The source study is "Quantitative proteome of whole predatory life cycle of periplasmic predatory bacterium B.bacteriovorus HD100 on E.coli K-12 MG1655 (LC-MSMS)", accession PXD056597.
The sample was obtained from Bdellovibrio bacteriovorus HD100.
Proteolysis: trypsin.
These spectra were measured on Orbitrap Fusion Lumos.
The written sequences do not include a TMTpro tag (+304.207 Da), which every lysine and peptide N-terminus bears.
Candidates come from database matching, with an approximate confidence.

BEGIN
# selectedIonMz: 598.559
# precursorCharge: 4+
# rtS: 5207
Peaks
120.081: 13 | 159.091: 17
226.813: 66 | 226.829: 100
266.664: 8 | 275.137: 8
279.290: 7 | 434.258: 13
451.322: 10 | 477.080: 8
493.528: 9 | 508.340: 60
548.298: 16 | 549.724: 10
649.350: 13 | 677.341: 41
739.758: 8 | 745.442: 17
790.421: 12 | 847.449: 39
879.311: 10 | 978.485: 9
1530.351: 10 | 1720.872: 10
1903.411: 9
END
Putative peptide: ENELGMWEELNSFGK
ID confidence: confident, 99%
Other contenders: -
Chemical formula: C94[13C]14H165N21[15N]4O33S
Bond coverage: 8 of 14
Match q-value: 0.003
Species: Bdellovibrio bacteriovorus
Measured neutral mass: 2390.207 Da
Residues the ladder does not order: W7-F13
Peak annotations:
- y1, 451.322
- y2, 508.340
- b1, 434.258
- b2, 548.298
- b3, 677.341
- b4, 790.421
- b5, 847.449
- b6, 978.485
- a3, 649.350
- immonium F, 120.081
- immonium W, 159.091